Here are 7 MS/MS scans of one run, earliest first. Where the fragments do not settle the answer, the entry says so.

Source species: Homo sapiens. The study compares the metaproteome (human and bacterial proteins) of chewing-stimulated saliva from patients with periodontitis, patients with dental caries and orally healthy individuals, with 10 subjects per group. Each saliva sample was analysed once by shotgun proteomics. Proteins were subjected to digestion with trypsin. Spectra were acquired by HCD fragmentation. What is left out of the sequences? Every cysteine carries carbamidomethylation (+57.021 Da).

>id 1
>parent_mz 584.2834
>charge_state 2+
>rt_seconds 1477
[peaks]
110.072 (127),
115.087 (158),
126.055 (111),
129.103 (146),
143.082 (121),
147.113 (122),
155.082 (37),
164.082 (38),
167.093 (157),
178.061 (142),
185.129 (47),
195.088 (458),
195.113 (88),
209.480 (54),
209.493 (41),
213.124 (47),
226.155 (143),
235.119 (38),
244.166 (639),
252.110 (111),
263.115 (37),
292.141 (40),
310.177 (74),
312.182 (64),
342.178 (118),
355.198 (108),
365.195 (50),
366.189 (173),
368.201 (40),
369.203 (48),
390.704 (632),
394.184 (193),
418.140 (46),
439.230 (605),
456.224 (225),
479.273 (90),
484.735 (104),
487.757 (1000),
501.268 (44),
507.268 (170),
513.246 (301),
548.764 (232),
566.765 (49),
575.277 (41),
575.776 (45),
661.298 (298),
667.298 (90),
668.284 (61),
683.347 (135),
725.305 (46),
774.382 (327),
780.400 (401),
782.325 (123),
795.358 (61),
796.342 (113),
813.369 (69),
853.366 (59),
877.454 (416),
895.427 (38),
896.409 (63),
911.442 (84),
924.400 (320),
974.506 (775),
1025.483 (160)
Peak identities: 110.072: immonium H, 115.087: a(2), 129.103: y(1)-H2O, 143.082: b(2), 147.113: y(1), 226.155: y(2)-H2O, 244.166: y(2), 252.110: int. GGH, 355.198: y(3)-H2O, 365.195: int. GGHL, 366.189: a(5), 394.184: b(5), 418.140: int. CQQ[+0.9840], 456.224: y(7)^2+, 479.273: a(6), 484.735: y(8)^2+, 501.268: y(4), 507.268: b(6), 513.246: y(9)^2+, 548.764: y(10)^2+, 575.277: precursor-H2O^2+, 575.776: precursor-NH3^2+, 661.298: y(5), 667.298: b(7), 774.382: y(6), 795.358: b(8), 896.409: a(9), 911.442: y(7), 924.400: b(9), 1025.483: y(9)
Best hit: AAGGHLCQQ[+0.9840]PK
Confidence: 50%
Next best: AAGGHLCQ[+0.9840]QPK (50%)
The peaks do not settle the modification site.

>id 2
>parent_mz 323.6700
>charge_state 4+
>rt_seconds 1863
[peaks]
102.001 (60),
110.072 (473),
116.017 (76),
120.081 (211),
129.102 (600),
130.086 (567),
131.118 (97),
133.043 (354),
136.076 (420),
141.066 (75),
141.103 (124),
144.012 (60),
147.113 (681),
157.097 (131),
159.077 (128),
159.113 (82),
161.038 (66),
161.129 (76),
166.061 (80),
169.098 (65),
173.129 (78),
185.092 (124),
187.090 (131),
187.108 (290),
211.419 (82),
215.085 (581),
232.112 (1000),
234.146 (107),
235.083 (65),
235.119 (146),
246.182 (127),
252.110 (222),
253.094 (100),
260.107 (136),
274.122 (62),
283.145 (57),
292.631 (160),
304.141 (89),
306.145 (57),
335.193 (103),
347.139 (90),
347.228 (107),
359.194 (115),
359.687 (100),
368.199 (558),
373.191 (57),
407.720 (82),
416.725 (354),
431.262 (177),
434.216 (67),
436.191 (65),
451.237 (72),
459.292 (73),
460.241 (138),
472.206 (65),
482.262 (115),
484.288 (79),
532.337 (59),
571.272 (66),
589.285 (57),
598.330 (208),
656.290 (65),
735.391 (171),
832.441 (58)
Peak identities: 110.072: immonium H, 129.102: y(1)-H2O, 130.086: y(1)-NH3, 133.043: immonium C(cam), 147.113: y(1), 246.182: y(2), 274.122: b(2), 347.139: int. CVS, 347.228: y(3), 359.194: y(6)-H2O^2+, 359.687: y(6)-NH3^2+, 368.199: y(6)^2+, 373.191: b(3), 407.720: y(7)-H2O^2+, 416.725: y(7)^2+, 436.191: int. SPHN, 451.237: y(8)-H2O^2+, 460.241: y(8)^2+, 484.288: y(4), 598.330: y(5), 735.391: y(6), 832.441: y(7)
Best hit: ICVSPHNHTVK
Confidence: 99%
Calculated mass: 1290.6503 Da

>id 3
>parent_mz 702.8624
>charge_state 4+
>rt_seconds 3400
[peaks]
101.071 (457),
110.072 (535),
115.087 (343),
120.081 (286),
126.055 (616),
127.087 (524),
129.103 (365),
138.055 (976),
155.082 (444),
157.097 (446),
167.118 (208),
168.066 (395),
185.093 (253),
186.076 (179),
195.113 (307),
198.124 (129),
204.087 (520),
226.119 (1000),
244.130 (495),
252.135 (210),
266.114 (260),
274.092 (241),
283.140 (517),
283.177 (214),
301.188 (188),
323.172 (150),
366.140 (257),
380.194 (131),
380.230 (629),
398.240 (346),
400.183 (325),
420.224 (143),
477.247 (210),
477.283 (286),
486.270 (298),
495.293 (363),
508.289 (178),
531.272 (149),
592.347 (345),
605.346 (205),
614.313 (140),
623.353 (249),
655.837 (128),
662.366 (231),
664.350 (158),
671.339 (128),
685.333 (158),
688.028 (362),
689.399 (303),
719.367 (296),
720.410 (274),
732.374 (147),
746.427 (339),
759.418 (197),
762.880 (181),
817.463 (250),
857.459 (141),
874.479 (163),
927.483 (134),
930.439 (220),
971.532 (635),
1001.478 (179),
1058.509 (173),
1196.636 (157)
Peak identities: 101.071: immonium Q, 129.103: y(1)-H2O, 157.097: a(2), 185.093: b(2), 252.135: int. PPG, 283.140: int. PQG, 283.177: y(3)-H2O, 301.188: y(3), 323.172: int. PPQ, 380.194: int. PQGP, 380.230: y(4)-H2O, 398.240: y(4), 400.183: b(4), 420.224: int. PPPQ, 477.247: int. PQGPP, 477.283: int. PPGKP, 486.270: y(10)^2+, 495.293: y(5), 508.289: int. PGKPQ, 531.272: b(11)^2+, 592.347: y(6), 605.346: int. PPGKPQ, 689.399: y(7), 732.374: b(15)-NH3^2+, 746.427: y(8), 857.459: y(9)-NH3, 874.479: y(9), 971.532: y(10)
Best hit: SPQSPPGKPQGPPPQGGNQPQGPPPPPGK isolated at M+1
Confidence: 85%
Calculated mass: 2806.4151 Da

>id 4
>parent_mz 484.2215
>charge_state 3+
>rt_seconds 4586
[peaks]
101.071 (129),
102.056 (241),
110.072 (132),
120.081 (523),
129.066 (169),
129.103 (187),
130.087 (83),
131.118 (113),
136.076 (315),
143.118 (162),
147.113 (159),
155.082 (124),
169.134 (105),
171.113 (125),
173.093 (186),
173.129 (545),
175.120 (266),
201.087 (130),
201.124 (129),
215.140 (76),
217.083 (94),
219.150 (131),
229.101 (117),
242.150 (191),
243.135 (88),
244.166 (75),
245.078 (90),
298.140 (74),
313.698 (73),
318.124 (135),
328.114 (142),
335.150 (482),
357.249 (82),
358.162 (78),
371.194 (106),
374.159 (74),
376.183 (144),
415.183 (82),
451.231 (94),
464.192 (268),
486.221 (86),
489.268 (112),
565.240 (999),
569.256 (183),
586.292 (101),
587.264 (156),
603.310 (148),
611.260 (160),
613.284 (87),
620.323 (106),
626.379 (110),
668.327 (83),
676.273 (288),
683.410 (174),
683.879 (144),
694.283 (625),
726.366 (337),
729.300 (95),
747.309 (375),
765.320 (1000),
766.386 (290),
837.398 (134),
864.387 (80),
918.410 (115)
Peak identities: 101.071: a(2), 102.056: immonium E, 129.066: b(2), 143.118: int. GL-CO, 171.113: int. GL, 173.093: int. AE-CO, 173.129: int. TV-CO, 175.120: y(1), 201.087: int. AE, 201.124: int. TV, 215.140: int. LE-CO, 217.083: int. N[+0.9840]T, 242.150: b(3), 243.135: int. LE, 245.078: int. EN[+0.9840], 318.124: y(2)-NH3, 335.150: y(2), 358.162: int. LEN[+0.9840], 371.194: b(4), 374.159: y(6)-H2O^2+, 415.183: int. GLEN[+0.9840], 464.192: y(3), 486.221: b(5), 565.240: y(4), 569.256: b(6)-H2O, 587.264: b(6), 668.327: b(7)-H2O, 676.273: y(5)-H2O, 694.283: y(5), 747.309: y(6)-H2O, 765.320: y(6), 864.387: y(7)
Best hit: AGLEN[+0.9840]TVAETECR
Confidence: 99%
Calculated mass: 1449.6406 Da

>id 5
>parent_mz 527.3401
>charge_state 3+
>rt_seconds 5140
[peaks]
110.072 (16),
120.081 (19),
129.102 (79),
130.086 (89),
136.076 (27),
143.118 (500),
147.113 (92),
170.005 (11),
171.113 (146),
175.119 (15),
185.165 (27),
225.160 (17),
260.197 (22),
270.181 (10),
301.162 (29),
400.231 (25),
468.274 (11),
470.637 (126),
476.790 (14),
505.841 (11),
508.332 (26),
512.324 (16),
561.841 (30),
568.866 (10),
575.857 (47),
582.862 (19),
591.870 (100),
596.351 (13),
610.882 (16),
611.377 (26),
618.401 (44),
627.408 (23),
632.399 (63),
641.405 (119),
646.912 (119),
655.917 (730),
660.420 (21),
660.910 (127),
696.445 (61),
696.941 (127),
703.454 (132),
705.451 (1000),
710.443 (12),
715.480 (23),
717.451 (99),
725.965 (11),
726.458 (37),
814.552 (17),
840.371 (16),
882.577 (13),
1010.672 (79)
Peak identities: 129.102: y(1)-H2O, 130.086: y(1)-NH3, 143.118: a(2), 147.113: y(1), 171.113: b(2), 260.197: y(2), 270.181: b(3), 301.162: int. GSR, 400.231: int. VGSR, 470.637: y(13)^3+, 505.841: y(9)^2+, 508.332: y(14)^3+, 561.841: b(11)^2+, 611.377: b(12)^2+, 618.401: y(11)-H2O^2+, 627.408: y(11)^2+, 646.912: y(12)-H2O^2+, 655.917: y(12)^2+, 660.910: b(13)^2+, 696.445: y(13)-H2O^2+, 696.941: y(13)-NH3^2+, 705.451: y(13)^2+, 715.480: y(6), 717.451: b(14)^2+, 814.552: y(7), 1010.672: y(9)
Best hit: GLVGSRPVVTRVVIK
Confidence: 99%
Calculated mass: 1578.9933 Da

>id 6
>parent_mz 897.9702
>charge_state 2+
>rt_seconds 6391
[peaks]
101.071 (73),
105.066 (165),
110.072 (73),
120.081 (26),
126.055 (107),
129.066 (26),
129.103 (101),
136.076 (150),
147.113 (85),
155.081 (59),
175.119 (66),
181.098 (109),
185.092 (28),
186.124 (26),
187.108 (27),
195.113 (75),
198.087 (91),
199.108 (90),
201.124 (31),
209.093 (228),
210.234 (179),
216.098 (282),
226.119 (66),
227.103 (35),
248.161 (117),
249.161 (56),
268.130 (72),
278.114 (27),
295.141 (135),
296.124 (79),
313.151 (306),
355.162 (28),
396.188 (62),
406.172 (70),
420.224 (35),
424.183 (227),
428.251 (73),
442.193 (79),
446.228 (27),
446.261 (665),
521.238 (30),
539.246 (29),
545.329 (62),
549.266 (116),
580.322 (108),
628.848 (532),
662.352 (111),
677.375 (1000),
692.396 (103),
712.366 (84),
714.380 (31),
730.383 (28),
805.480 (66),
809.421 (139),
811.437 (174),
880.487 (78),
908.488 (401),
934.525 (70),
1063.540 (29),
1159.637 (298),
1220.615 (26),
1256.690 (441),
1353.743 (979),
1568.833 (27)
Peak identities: 101.071: a(1), 120.081: immonium F, 129.103: y(1)-H2O, 147.113: y(1), 181.098: int. PT-H2O, 185.092: int. PS, 195.113: int. PP, 199.108: int. PT, 209.093: b(2)-NH3, 226.119: b(2), 227.103: int. Q[+0.9840]P, 248.161: y(2), 295.141: b(3)-H2O, 296.124: b(3)-NH3, 313.151: b(3), 355.162: int. PQE, 420.224: int. PPPQ, 424.183: b(4)-H2O, 428.251: y(4)-H2O, 442.193: b(4), 446.261: y(4), 521.238: b(5)-H2O, 539.246: b(5), 545.329: y(5), 549.266: int. PPPQE, 580.322: y(10)^2+, 628.848: y(11)^2+, 662.352: int. PPPQEI, 677.375: y(12)^2+, 692.396: y(6), 712.366: int. PPQEIF, 714.380: int. PQEIFV, 805.480: y(7), 934.525: y(8), 1159.637: y(10), 1256.690: y(11), 1353.743: y(12)
Best hit: QPSQ[+0.9840]PPPQEIFVPTTK
Confidence: 95%
Calculated mass: 1793.9200 Da

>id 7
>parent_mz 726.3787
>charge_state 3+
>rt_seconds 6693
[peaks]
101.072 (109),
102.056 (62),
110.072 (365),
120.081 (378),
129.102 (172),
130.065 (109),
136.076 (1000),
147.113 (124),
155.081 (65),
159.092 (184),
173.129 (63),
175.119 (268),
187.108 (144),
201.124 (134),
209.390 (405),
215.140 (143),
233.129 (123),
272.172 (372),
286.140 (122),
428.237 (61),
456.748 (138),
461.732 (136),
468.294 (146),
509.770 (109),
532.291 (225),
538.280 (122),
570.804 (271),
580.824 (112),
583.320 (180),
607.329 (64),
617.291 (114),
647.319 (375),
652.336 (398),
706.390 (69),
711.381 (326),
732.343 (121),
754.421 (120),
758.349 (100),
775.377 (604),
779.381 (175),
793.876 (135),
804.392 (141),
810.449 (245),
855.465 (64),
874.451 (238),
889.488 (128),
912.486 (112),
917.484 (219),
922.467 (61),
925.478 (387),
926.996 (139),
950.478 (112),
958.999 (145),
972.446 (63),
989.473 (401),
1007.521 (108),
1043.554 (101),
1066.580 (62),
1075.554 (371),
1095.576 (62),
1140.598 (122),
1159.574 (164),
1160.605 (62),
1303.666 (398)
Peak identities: 101.072: immonium Q, 136.076: immonium Y, 155.081: int. PG, 175.119: y(1), 215.140: int. TL, 233.129: a(2), 272.172: y(2), 286.140: int. GLD, 468.294: y(4)-CH4SO, 509.770: b(9)^2+, 532.291: y(4), 538.280: b(10)^2+, 583.320: y(5)-CH4SO, 647.319: y(5), 652.336: b(12)^2+, 711.381: y(6)-CH4SO, 758.349: y(6)-NH3, 775.377: y(6), 810.449: y(7)-CH4SO, 874.451: y(7), 889.488: a(8), 917.484: b(8), 925.478: y(8)-CH4SO, 926.996: y(17)-CH4SO^2+, 950.478: y(17)-NH3^2+, 958.999: y(17)^2+, 972.446: y(8)-NH3, 989.473: y(8), 1007.521: y(18)^2+, 1075.554: b(10), 1095.576: y(10)-CH4SO, 1159.574: y(10), 1303.666: b(12)
Best hit: YPGQRTTLTGLDVQDM[+15.9949]LPR
Confidence: 90%
Calculated mass: 2176.0947 Da